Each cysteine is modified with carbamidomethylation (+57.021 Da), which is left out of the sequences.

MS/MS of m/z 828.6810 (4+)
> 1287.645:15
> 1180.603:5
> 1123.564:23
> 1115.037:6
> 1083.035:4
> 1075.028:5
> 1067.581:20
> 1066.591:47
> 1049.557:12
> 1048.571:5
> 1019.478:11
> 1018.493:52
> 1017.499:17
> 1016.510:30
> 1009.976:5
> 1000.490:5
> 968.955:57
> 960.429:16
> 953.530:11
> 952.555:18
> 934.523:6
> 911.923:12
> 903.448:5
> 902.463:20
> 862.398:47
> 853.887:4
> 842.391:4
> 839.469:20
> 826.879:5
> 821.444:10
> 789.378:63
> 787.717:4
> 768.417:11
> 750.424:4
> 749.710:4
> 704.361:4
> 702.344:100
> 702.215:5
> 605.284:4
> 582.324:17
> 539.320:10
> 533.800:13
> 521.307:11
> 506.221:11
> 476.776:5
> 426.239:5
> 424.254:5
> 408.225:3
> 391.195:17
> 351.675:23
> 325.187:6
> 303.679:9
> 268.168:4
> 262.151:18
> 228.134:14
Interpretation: GPLGTITQAINPLVNVANNDGTLNLSPVDESR with a sodium ion in place of a proton (+21.982 Da) (unlocalised) (prob. 0.90)
What each peak is:
228.134  internal IN
262.151  y2
268.168  b3
325.187  b4
351.675  y6++
391.195  y3
408.225  b5-H2O
424.254  internal NPLV
426.239  b5
506.221  y4
521.307  b6-H2O
539.320  b6
605.284  y5
702.344  y6
750.424  b8-H2O
768.417  b8
789.378  y7
821.444  b9-H2O
826.879  y15++
839.469  b9
853.887  y16-NH3++
862.398  y16++
902.463  y8
911.923  y17++
934.523  b10-H2O
952.555  b10
960.429  y18-NH3++
968.955  y18++
1009.976  y19-NH3++
1016.510  y9
1018.493  y19++
1048.571  b11-H2O
1049.557  b11-NH3
1066.591  b11
1075.028  y20++
1115.037  y21-NH3++
1123.564  y21++
1287.645  y12

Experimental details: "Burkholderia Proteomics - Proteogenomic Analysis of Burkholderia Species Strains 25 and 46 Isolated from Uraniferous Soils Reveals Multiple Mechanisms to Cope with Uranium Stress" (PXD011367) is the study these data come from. Organism: Burkholderia sp. H5.7(2011). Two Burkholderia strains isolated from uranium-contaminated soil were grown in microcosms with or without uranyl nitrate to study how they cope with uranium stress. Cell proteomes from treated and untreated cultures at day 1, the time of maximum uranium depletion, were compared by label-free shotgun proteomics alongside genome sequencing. Experimental condition: strain: SRS-46; genome: SAMN08567954; material: cells; treatment: untreated (no uranium); dose: 0 µM uranium; time: 1 day; medium: 4 M medium with 0.04% yeast extract. Digestion protease: trypsin. Measurements were performed with Q Exactive as the instrument.